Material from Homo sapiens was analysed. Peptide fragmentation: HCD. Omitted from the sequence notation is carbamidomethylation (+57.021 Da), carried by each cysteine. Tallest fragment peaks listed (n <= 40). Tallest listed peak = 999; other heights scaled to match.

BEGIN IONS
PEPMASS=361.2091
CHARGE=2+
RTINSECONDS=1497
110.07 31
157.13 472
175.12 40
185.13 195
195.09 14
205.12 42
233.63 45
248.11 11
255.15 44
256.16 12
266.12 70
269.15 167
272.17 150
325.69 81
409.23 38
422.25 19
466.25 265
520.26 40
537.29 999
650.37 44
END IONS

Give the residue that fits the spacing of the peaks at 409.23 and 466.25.
For a gap of 57.02, the match is glycine (G), with residue mass 57.02.

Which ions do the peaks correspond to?
y1 +R (175.12), y2 +P (272.17), y3 +H (409.23), y4 +G (466.25), y4(2+) (233.63), y5 +A (537.29), y5(2+) (269.15), y6 +L (650.37), y6(2+) (325.69), b2 +AL (185.13), b3 +A (256.16), y2-NH3 (255.15), y5-NH3 (520.26), a2 (157.13), int(GH) (195.09), int(AGH) (266.12), imm. H (110.07)

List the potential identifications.
ALAGHPR
Conf.: 99%

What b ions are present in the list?
b2 and b3.